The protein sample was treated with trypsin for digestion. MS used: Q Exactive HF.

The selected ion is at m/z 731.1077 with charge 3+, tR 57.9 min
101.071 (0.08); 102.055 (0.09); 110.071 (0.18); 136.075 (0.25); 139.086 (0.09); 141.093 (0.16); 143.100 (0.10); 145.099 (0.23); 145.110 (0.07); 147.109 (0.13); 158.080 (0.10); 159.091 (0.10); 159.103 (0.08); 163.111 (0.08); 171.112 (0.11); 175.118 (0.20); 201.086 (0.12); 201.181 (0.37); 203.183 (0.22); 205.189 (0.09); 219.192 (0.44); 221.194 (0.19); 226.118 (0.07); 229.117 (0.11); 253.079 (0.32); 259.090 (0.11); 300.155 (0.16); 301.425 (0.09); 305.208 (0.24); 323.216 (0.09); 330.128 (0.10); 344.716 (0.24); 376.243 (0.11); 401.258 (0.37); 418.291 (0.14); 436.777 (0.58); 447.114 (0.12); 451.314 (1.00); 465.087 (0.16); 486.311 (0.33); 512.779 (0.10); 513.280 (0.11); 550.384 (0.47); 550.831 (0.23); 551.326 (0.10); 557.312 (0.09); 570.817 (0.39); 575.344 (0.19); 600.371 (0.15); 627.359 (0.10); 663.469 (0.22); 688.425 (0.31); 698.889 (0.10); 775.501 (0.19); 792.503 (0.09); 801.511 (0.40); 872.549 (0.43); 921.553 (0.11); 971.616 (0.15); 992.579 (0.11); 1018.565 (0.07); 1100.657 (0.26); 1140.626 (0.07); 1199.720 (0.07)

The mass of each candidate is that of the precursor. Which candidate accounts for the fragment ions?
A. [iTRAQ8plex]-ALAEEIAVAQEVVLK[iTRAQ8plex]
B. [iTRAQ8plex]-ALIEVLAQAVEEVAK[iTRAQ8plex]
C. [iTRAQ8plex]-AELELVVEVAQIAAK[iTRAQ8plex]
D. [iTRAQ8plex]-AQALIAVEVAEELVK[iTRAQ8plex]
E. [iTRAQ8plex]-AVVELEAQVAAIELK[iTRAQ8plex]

It is D, [iTRAQ8plex]-AQALIAVEVAEELVK[iTRAQ8plex]. Matched b and y ions: 3 for A, 2 for B, 2 for C, 14 for D and 2 for E.

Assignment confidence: 0.99
Peak identities:
451.314,y1
550.384,y2
872.549,b6
801.511,b5
688.425,b4
1100.657,b8
663.469,y3
575.344,b3
300.155,internal AVE
971.616,b7
376.243,b1
992.579,y6
921.553,y5
330.128,internal AEE
792.503,y4
102.055,immonium E
101.071,immonium Q
1199.720,b9